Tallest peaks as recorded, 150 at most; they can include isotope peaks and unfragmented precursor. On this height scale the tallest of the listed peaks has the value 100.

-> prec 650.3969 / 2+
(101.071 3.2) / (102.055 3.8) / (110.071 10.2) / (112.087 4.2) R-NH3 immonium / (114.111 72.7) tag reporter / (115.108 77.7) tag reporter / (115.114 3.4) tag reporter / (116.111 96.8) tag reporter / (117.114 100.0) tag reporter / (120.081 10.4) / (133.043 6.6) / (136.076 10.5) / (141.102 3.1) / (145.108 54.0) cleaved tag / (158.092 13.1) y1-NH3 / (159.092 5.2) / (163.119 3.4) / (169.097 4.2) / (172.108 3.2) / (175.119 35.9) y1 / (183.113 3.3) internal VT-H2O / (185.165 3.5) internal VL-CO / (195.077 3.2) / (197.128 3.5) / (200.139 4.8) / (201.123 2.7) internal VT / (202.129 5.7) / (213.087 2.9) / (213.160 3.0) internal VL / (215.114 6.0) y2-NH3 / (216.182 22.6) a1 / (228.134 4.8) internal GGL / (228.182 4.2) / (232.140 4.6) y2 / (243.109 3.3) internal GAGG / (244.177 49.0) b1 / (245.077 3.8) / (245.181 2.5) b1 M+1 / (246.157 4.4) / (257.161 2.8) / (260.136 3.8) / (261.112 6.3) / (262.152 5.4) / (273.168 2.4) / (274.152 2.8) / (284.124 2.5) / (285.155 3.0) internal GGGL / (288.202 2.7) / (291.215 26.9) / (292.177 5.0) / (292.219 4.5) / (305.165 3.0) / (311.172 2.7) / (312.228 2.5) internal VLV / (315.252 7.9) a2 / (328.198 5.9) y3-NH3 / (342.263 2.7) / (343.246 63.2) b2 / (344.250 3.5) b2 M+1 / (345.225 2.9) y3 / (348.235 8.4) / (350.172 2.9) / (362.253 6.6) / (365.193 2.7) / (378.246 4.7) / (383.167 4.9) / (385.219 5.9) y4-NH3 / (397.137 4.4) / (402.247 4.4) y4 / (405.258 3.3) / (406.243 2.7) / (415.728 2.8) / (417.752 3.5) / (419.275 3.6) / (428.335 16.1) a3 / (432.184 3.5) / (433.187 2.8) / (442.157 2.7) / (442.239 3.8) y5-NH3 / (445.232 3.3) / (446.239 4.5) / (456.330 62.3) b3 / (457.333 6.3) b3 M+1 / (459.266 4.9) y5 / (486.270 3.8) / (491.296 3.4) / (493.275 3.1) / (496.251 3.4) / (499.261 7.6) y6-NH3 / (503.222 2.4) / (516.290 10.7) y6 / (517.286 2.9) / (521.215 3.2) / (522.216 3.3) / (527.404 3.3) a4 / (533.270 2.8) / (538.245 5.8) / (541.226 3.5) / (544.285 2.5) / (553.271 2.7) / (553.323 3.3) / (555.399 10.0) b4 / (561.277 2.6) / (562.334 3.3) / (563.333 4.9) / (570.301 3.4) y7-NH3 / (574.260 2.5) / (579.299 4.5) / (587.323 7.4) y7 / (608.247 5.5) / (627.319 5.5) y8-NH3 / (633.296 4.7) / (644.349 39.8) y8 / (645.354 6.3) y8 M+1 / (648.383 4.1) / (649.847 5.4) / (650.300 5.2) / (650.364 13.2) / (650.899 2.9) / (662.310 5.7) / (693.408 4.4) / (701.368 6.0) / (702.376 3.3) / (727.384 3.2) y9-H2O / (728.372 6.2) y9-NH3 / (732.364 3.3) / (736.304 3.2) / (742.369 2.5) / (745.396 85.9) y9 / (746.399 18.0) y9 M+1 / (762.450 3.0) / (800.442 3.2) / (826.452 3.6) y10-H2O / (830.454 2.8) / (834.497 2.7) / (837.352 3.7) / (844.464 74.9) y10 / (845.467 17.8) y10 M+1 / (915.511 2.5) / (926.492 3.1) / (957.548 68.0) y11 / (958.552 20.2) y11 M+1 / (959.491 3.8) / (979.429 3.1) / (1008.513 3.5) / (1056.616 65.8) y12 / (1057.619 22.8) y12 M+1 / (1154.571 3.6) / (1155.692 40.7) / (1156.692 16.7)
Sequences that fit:
  (+144.10)-VVLVTGAGGGLGR [very strong, 99%]
Chemical formula: C54[13C]3H102N17[15N]O16; Calculated monoisotopic mass: 1298.7792 Da; Precursor mass error: +0.0 ppm; Bonds covered: 12 of 12; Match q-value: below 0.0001; Organism: Mus musculus; Precursor neutral mass: 1298.779 Da

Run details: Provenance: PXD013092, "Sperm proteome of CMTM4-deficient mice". Sample from Mus musculus. Recorded for this sample: material: sperm; itraq mix: Cmtm4 knockout and wild type. The digest was prepared with trypsin. Instrument of acquisition: Q Exactive.